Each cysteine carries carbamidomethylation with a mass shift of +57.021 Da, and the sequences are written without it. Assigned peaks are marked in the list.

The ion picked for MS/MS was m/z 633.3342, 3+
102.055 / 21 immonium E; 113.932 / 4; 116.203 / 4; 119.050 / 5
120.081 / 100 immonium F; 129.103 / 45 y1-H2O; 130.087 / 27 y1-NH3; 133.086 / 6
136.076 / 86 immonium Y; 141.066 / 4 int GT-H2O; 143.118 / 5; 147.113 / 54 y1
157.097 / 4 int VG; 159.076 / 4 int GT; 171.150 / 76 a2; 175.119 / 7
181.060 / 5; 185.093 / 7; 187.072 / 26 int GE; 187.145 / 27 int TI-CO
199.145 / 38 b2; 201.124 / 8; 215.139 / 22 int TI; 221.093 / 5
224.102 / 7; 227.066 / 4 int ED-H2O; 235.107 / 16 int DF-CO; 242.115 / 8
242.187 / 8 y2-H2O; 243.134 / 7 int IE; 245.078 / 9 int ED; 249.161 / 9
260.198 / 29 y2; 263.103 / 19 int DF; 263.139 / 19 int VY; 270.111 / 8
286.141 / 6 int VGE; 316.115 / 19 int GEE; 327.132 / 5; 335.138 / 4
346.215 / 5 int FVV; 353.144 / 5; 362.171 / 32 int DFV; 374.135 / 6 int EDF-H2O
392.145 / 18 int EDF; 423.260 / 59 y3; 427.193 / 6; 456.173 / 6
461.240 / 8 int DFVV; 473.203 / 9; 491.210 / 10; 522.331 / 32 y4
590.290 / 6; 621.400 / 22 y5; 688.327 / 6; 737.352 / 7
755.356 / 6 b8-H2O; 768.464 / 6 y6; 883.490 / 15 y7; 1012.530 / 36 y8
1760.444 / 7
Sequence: VVGEEGTTIEDFVVYLK (prob. 0.99)
Modified residues: none
Monoisotopic mass: 1896.9721 Da
Mass error: +4.6 ppm
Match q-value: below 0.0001
Protein match: V-type ATP synthase alpha chain (atpA, A0A0B7GVM1)
Protein positions: 470-486
Precursor neutral mass: 1896.981 Da
Order not shown by the fragments: G3-I9

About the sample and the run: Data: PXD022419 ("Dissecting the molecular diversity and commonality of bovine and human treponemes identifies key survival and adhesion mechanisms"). Sample conditions: material: cell pellet. Protease for the digest: trypsin. Instrument: Q Exactive.